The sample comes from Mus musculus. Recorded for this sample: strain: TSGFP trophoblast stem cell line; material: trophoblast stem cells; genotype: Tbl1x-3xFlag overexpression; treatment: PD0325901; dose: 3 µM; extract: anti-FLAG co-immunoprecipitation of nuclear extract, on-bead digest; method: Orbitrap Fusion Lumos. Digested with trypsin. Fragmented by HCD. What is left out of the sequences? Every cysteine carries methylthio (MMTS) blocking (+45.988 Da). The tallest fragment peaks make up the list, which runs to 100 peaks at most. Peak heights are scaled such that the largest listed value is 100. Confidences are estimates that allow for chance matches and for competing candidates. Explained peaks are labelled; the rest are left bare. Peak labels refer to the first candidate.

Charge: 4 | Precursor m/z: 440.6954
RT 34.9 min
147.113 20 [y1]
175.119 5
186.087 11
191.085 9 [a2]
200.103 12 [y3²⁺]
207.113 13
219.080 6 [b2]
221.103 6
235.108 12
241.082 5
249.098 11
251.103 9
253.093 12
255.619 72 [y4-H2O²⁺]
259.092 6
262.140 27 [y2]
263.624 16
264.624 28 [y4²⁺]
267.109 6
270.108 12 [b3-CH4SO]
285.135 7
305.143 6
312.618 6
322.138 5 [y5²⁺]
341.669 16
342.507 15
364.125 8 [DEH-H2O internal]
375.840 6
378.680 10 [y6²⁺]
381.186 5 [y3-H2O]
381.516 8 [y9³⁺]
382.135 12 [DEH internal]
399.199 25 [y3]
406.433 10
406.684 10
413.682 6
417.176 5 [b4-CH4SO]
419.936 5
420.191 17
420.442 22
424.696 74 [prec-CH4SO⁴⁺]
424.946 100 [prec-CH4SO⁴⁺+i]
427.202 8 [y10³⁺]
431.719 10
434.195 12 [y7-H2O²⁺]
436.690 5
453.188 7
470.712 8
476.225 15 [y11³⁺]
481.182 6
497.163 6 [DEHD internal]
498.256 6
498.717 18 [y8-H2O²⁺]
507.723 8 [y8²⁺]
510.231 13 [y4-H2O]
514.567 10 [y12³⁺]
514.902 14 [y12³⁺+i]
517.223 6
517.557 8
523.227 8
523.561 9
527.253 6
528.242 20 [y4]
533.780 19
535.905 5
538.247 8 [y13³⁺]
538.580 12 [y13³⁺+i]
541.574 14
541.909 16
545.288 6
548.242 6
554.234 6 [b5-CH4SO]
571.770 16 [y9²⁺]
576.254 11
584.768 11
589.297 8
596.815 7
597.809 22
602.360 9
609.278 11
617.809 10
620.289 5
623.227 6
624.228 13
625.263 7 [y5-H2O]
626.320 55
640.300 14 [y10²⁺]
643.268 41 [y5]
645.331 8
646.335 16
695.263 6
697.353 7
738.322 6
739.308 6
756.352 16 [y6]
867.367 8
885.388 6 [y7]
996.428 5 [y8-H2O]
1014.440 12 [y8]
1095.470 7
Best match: M[Oxidation]ADFHKEELDEHDK, probability 99%
Mods: oxidation on M1 | Molecular formula: C74H110N20O28S | Calculated monoisotopic mass: 1758.7519 Da | Share of listed intensity explained: 53% | Cleavages seen: 13 of 13 | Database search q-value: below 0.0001 | From protein: Thyroid hormone receptor-associated protein 3 (Thrap3, Q569Z6) | Location: 419-432 | Species: Mus musculus | Measured neutral mass: 1758.752 Da | Order not shown by the fragments: none